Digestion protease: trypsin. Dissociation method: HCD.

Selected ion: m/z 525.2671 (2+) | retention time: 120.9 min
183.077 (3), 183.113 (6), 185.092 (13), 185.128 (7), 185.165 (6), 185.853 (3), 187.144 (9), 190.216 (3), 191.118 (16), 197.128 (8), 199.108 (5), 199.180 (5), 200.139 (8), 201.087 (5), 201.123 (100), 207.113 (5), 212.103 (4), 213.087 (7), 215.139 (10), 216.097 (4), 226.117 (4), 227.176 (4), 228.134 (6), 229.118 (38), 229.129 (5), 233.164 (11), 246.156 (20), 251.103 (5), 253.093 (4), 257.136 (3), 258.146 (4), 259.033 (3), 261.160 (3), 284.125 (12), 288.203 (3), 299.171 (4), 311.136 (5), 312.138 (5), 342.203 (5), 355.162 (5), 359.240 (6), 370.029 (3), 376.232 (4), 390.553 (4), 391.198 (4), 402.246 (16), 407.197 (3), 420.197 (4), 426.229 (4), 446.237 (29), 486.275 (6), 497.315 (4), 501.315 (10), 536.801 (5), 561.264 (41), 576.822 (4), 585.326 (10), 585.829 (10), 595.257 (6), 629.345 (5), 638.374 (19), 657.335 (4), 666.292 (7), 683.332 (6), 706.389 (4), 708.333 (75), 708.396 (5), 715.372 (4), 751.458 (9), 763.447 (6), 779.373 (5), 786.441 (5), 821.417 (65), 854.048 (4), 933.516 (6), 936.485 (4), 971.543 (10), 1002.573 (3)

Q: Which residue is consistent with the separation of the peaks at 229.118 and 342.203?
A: The interval measures 113.085 and matches leucine or isoleucine (L/I), residue mass 113.084.

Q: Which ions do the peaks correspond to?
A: y2 at 246.156; y4 at 446.237; y5 at 561.264; y6 at 708.333; y7 at 821.417; b2 at 229.118; b3 at 342.203; y2-NH3 at 229.129; a2 at 201.123; AE-H2O internal at 183.077; IL-CO internal at 199.180; AE internal at 201.087; IL internal at 227.176; LF-CO internal at 233.164; LF internal at 261.160

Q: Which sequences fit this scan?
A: DILFDAEAR (99%)

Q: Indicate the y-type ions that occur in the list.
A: y2, y4, y5, y6 and y7.